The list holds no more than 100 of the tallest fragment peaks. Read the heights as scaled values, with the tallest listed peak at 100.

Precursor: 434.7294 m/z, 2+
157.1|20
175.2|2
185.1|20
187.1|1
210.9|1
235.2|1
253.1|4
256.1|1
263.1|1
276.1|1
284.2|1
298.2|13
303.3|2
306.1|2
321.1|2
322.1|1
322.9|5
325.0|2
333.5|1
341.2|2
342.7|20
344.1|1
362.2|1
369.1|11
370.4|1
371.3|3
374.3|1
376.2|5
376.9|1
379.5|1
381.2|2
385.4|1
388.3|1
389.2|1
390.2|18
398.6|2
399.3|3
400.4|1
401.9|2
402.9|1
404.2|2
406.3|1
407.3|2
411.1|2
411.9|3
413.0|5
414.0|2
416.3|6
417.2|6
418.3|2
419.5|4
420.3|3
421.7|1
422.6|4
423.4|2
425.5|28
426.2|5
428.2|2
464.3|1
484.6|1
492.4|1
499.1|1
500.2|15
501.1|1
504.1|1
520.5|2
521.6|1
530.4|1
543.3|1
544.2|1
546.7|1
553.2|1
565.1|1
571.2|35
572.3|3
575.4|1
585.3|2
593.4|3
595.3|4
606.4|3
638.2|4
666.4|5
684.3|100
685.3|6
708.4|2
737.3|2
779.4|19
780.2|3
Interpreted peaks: 500.2 -> y5, 571.2 -> y6, 684.3 -> y7, 342.7 -> y7++, 399.3 -> y8++, 185.1 -> b2, 298.2 -> b3, 369.1 -> b4, 593.4 -> b6, 779.4 -> b8, 157.1 -> a2, 390.2 -> b8++ or y8-H2O++, 425.5 -> p-H2O++, 501.1 -> y5 13C, 572.3 -> y6 13C, 685.3 -> y7 13C, 780.2 -> b8 13C
Leading candidate: AILASHDAA, 99%
Molecular formula: C37H61N11O13
Calculated monoisotopic mass: 867.4450 Da
Precursor mass error: -0.9 ppm
Neutral mass: 867.444 Da
Specificity: one end was not made by the enzyme
Residues the ladder does not order: S5-H6, D7-A8

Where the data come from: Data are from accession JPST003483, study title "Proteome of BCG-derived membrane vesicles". Sample origin: Mycobacterium tuberculosis variant bovis BCG. Recorded for this sample: strain: BCG; material: membrane vesicles; extract: SDS-PAGE in-gel tryptic digest. The enzyme used for digestion was trypsin. What were the spectra measured on? LTQ Orbitrap Velos Pro. Expect fragment mass errors of up to 0.5 m/z.